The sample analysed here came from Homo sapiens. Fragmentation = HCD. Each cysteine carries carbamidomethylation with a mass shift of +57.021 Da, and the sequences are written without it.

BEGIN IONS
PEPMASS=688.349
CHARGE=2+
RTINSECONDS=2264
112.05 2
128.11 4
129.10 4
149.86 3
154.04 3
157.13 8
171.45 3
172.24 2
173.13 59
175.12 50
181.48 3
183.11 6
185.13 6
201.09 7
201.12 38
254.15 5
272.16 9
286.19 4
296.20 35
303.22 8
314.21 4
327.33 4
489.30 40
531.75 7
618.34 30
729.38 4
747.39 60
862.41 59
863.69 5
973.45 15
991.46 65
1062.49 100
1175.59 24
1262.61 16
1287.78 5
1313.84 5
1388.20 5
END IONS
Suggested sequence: ISLAEDEEWKR
Estimated confidence: 0.50
Alternatives: ISIAEDEEWKR, probability 0.50
Ions assigned (top candidate): 1062.49 y8; 991.46 y7; 747.39 y5; 173.13 a2; 862.41 y6; 175.12 y1; 489.30 y3; 201.12 b2; 296.20 b3-H2O; 618.34 y4; 1175.59 y9; 1262.61 y10; 973.45 y7-H2O; 272.16 int. SLA; 157.13 int. LA-CO; 303.22 y2; 531.75 y8 2+; 201.09 int. AE; 183.11 b2-H2O; 185.13 int. LA; 254.15 int. SLA-H2O; 729.38 y5-H2O; 314.21 b3; 286.19 y2-NH3